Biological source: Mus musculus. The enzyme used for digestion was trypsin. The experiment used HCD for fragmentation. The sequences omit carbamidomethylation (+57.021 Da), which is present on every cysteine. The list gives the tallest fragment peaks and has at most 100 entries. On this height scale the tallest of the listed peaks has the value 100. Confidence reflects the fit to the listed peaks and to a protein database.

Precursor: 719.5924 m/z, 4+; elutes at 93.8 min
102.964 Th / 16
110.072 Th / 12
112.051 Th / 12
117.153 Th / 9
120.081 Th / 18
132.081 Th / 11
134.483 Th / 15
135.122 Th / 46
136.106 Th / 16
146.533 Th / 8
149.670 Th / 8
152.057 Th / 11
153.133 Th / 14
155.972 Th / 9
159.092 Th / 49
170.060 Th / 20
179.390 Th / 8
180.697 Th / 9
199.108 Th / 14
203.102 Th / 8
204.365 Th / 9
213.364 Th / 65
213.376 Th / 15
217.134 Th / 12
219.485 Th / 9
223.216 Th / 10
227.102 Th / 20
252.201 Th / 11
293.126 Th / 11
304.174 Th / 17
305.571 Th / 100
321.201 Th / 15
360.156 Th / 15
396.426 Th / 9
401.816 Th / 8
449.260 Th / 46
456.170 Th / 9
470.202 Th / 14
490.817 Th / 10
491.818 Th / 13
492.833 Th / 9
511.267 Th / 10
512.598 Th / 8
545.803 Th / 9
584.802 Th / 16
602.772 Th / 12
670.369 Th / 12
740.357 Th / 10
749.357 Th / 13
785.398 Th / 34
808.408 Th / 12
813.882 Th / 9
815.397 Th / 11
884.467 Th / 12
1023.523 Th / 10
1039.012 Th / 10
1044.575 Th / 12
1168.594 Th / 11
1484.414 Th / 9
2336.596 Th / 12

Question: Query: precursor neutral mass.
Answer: A neutral mass of 2874.340 Da follows from (m/z − 1.00728) × 4.

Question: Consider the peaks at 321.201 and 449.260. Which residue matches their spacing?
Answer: The spacing comes out at 128.059. That corresponds to glutamine (Q), residue mass 128.059.

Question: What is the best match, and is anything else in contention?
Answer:
- WK[Label:13C(6)]QPFDPENTEEAEFHVDESTTVK[Label:13C(6)] (confident, 99%)

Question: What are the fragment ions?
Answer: 153.133 = y1; 252.201 = y2; 670.369 = y6; 785.398 = y7; 884.467 = y8; 511.267 = y9^2; 1168.594 = y10; 584.802 = y10^2; 749.357 = y13^2; 813.882 = y14^2; 321.201 = b2; 449.260 = b3; 808.408 = b6; 135.122 = y1-18; 136.106 = y1-17; 740.357 = y13-18^2; 304.174 = b2-17; 360.156 = PFD internal; 456.170 = DPEN internal; 110.072 = immonium H; 120.081 = immonium F; 159.092 = immonium W

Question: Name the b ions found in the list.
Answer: b2, b3 and b6.

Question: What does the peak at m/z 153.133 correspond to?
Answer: m/z 153.133 is assigned as y1, that is, the last residue (K), charge 1+.

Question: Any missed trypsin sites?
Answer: None.